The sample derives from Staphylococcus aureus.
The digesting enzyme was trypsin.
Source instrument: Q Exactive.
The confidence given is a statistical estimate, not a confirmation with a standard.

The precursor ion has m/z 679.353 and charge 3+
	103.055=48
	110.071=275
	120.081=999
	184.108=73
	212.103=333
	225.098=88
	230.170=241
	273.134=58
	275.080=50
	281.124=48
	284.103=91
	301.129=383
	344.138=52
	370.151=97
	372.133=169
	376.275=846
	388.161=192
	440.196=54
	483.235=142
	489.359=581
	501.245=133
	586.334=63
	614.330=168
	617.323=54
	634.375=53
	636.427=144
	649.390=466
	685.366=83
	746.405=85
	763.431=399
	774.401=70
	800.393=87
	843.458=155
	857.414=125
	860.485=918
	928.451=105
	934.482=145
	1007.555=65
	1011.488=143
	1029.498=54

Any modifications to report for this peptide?
Yes. Modification entry: carbamidomethylation on C14 and a TMT 6/10/11-plex tag on K16.

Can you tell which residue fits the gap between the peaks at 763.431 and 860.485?
Difference 97.054, in line with proline (P) (residue mass 97.053).

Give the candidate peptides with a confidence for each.
1. YHSLIADGATFPNC[+57.0215]LK[+229.1629]	firm

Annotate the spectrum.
{"110.071": "immonium H", "120.081": "immonium F", "184.108": "internal PN-CO", "212.103": "internal PN", "225.098": "internal HS", "230.170": "cleaved tag", "273.134": "a(2)", "275.080": "internal NC[+57.0215]", "301.129": "b(2)", "370.151": "b(3)-H2O", "372.133": "internal PNC[+57.0215]", "376.275": "y(1)", "388.161": "b(3)", "483.235": "b(4)-H2O", "489.359": "y(2)", "501.245": "b(4)", "586.334": "a(5)", "614.330": "b(5)", "649.390": "y(3)", "685.366": "b(6)", "746.405": "y(4)-NH3", "763.431": "y(4)", "800.393": "b(7)", "843.458": "y(5)-NH3", "857.414": "b(8)", "860.485": "y(5)", "928.451": "b(9)", "1007.555": "y(6)", "1011.488": "b(10)-H2O", "1029.498": "b(10)"}

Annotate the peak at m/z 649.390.
The annotation at m/z 649.390 is y(3), which stands for the last 3 residues (CLK), charge 1+.

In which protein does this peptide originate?
Aminodeoxychorismate/anthranilate synthase component II (D7S40_10340, A0A641A7B1), residues 128 to 143; it is shared, with other genes numbering 7.